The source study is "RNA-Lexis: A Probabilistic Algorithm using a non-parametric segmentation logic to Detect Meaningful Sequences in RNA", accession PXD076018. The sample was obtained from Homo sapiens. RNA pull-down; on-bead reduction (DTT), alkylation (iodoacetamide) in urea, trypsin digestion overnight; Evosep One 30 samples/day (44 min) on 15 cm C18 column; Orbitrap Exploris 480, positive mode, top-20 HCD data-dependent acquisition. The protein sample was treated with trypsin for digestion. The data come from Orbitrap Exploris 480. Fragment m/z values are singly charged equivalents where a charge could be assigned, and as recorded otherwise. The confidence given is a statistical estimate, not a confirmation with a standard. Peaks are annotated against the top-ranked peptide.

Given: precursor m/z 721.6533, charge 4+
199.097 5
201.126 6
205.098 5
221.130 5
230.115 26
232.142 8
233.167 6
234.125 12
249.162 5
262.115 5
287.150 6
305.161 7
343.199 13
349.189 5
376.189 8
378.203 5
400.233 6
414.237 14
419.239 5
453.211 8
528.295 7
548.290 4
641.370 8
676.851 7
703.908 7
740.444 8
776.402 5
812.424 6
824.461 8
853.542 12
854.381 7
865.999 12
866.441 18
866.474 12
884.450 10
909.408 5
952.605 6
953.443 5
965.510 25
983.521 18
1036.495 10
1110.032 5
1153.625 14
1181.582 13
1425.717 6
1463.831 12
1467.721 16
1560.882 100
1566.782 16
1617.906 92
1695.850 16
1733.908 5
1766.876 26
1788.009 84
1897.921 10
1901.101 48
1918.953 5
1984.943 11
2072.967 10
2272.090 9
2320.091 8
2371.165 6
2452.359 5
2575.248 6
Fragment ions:
* 201.13 = int. TV
* 230.12 = b2
* 343.20 = b3
* 414.24 = b4
* 703.91 = y13^2
* 866.00 = y17^2
* 866.44 = b9-18
* 884.45 = b9
* 965.51 = b10-18
* 983.52 = b10
* 1153.63 = b12
* 1463.83 = y14
* 1560.88 = y15
* 1617.91 = y16
* 1788.01 = y18
* 1901.10 = y19
* 2452.36 = y25-18
Hits:
1) TQIAPGSQTVLGIGPGPADLIDKVTGHLK, 90%
Modifications: none; Molecular formula: C128H215N35O40; Error: -0.9 ppm; Explained intensity: 57%; Bond coverage: 11 of 28; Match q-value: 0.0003; Protein: Peptidyl-tRNA hydrolase 2, mitochondrial (PTRH2, Q9Y3E5); Protein positions: 149-177; Organism: Homo sapiens